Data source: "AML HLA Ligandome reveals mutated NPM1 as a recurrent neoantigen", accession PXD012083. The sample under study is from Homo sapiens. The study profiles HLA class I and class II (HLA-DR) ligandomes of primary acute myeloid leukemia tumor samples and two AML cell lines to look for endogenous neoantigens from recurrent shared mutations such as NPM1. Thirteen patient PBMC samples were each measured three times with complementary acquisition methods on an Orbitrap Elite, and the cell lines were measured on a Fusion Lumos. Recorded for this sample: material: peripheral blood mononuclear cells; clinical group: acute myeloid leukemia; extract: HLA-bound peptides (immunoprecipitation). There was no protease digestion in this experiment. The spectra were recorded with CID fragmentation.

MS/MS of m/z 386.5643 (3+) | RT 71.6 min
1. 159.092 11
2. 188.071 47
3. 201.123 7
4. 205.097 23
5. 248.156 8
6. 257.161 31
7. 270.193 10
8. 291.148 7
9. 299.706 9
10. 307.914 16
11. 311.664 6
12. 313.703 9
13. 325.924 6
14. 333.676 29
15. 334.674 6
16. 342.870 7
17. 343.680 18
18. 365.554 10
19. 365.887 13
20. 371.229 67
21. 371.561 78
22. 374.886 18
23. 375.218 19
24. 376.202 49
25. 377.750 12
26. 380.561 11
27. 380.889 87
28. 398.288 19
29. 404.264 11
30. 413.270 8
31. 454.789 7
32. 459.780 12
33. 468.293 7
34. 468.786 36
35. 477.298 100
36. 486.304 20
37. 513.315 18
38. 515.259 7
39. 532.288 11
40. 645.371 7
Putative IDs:
#1 RLKDIKAQW (prob. 0.99)
Calculated mass: 1156.6717 Da | Error: -0.5 ppm | Share of listed intensity explained: 48% | Backbone bonds with an ion: 7 of 8 | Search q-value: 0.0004 | Species: Homo sapiens | Residues whose order the peaks leave open: R1-L2
Peak labels: {"477.298": "b8 2+", "380.889": "precursor-NH3 3+", "468.786": "b8-NH3 2+", "257.161": "b4 2+", "205.097": "y1", "398.288": "b3", "513.315": "b4", "377.750": "b6 2+", "380.561": "precursor-H2O 3+", "404.264": "b7-H2O 2+", "159.092": "immonium W", "532.288": "y4", "270.193": "b2", "313.703": "b5 2+", "248.156": "b4-H2O 2+", "413.270": "b7 2+", "645.371": "y5", "515.259": "y4-NH3", "468.293": "b8-H2O 2+"}